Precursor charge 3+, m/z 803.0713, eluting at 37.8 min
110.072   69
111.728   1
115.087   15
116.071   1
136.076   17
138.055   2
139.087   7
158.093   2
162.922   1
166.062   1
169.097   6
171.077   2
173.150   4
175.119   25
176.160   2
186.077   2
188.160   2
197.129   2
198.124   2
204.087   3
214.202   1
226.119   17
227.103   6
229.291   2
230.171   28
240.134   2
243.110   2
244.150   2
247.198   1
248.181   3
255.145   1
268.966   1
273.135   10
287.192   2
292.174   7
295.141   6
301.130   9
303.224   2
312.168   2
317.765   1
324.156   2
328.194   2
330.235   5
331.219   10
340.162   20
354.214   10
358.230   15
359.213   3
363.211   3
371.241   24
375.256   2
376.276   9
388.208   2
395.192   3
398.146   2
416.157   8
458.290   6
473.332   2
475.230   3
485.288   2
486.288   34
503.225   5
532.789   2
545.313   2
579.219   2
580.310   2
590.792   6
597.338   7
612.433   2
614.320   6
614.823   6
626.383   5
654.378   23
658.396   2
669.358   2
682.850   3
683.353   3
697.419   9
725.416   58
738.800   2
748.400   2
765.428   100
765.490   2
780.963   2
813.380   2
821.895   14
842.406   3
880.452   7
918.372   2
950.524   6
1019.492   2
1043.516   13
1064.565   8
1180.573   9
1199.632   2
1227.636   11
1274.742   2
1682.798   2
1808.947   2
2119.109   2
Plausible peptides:
  (+229.16)-QQPAAPQNYHYDPAPEPVR [0.99]
Mods: a TMT 6/10/11-plex tag on the N-terminus
Formula: C105[13C]4H160N29[15N]O32
Share of listed intensity explained: 80%
Backbone bonds with an ion: 13 of 18
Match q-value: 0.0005
Source protein: LIM and SH3 domain protein 1 (LASP1, A0A669ELI5)
Position in protein: 149-167
Organism: Oreochromis niloticus
Observed mass: 2406.192 Da
Peptide ends: one end was not made by the enzyme
Stretches of unproven order: P3-A4, P6-Q7, P13-A14, P15-E16, P17-V18
Marked peaks:
175.119 y1
371.241 y3
597.338 y5
765.428 y7
880.452 y8
1043.516 y9
1180.573 y10
590.792 y10^2
1682.798 y14
358.230 b1
486.288 b2
654.378 b4
725.416 b5
950.524 b7
1064.565 b8
1227.636 b9
682.850 b10^2
821.895 b12^2
158.093 y1-NH3
354.214 y3-NH3
580.310 y5-NH3
748.400 y7-NH3
813.380 b12-NH3^2
330.235 a1
458.290 a2
626.383 a4
697.419 a5
1199.632 a9
169.097 internal-PA
197.129 internal-PV
198.124 internal-QP-CO
226.119 internal-QP
227.103 internal-PE
240.134 internal-PAA
243.110 internal-QN
273.135 internal-YH-CO
301.130 internal-YH
324.156 internal-PEP
340.162 internal-PQN
395.192 internal-PAPE
416.157 internal-HYD
503.225 internal-PQNY
579.219 internal-YHYD
110.072 immonium H
136.076 immonium Y
230.171 intact tag
683.353 b10^2 isotope

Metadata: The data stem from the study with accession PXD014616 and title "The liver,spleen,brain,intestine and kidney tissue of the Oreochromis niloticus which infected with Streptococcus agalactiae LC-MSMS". The sample was prepared from Oreochromis niloticus niloticus. Nile tilapia were infected with a virulent Streptococcus agalactiae strain (HN016) or its attenuated passage-derived strain (YM001), alongside uninfected controls, to study how the pathogen causes acute meningitis. Host tissues were analysed by TMT-labelled quantitative proteomics with high-pH peptide fractionation. Enzymatic digestion was performed using trypsin. Tandem mass spectra were obtained on Q Exactive by means of HCD fragmentation.